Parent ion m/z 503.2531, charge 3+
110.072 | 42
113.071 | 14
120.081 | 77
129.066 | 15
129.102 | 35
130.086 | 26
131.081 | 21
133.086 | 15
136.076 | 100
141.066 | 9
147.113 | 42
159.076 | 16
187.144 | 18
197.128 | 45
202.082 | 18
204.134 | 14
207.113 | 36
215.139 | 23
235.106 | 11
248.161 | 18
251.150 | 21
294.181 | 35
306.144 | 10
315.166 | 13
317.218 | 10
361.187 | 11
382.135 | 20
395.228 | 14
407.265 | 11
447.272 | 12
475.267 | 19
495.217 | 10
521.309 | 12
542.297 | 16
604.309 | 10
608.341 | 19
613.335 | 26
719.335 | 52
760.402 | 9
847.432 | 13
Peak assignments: 147.113 [y1], 294.181 [y2], 407.265 [y3], 204.134 [y3 2+], 521.309 [y4], 608.341 [y5], 129.102 [y1-H2O], 130.086 [y1-NH3], 475.267 [b4-H2O], 604.309 [b5-H2O], 719.335 [b6-H2O], 215.139 [a2], 202.082 [int. SN], 251.150 [int. LH], 315.166 [int. SNL], 382.135 [int. HED], 495.217 [int. LHED], 110.072 [Imm-H], 120.081 [Imm-F], 136.076 [Imm-Y]
Best candidate: EILHEDYSNLFK (strong, 90%)
Modifications: none
Formula: C69H102N16O22
Calculated mass: 1506.7355 Da
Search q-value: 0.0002
Protein match: Wee1-like protein kinase (Wee1, P54350)
Protein positions: 435-446
Organism: Drosophila melanogaster
Neutral mass: 1506.737 Da
Order not shown by the fragments: E1-Y7

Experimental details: Taxon: Drosophila melanogaster. Protein digestion was performed with trypsin. The instrument was Q Exactive, and the fragmentation method was HCD.